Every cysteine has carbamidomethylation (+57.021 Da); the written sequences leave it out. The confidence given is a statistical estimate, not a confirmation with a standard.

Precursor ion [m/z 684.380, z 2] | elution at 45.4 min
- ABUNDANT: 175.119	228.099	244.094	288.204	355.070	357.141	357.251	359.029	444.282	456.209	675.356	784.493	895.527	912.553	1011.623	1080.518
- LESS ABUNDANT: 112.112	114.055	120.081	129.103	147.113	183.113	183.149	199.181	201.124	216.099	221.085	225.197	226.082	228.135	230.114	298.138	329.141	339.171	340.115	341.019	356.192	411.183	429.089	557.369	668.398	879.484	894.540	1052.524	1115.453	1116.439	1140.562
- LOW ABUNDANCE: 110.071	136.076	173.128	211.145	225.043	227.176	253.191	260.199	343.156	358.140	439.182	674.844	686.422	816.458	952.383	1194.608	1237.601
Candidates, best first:
1. (+42.01)-ANEVQVQLSPLK (near certain, 99%)
Monoisotopic mass: 1366.7456 Da
Cleavages seen: 10 of 11
Precursor neutral mass: 1366.745 Da
Order not fixed by the main ion series: V6-Q7
Fragment annotation:
b1 114.055
y1-H2O 129.103
y1 147.113
int. LS-CO 173.128
int. LS-H2O 183.113
int. PL-CO 183.149
int. LS 201.124
int. PL 211.145
int. NE-CO 216.099
int. NE-H2O 226.082
b2 228.099
int. VQ 228.135
int. NE 244.094
y2 260.199
b3-NH3 340.115
int. QVQ 356.192
b3 357.141
y3 357.251
b4-NH3 439.182
y4 444.282
b4 456.209
y5 557.369
y6-NH3 668.398
y7 784.493
y8-H2O 894.540
y8-NH3 895.527
y8 912.553
y9 1011.623

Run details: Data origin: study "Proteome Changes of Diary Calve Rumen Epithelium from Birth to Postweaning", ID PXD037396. This one is from Bos taurus. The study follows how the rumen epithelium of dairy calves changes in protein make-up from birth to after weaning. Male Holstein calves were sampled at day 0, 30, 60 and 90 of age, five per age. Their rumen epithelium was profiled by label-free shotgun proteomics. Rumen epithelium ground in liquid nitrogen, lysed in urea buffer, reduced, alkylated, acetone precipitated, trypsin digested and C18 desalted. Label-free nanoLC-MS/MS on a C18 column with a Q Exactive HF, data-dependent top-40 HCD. The sample: strain: Holstein; material: rumen epithelium. Digestion: trypsin. Instrument used: Q Exactive HF. Fragmentation used: HCD.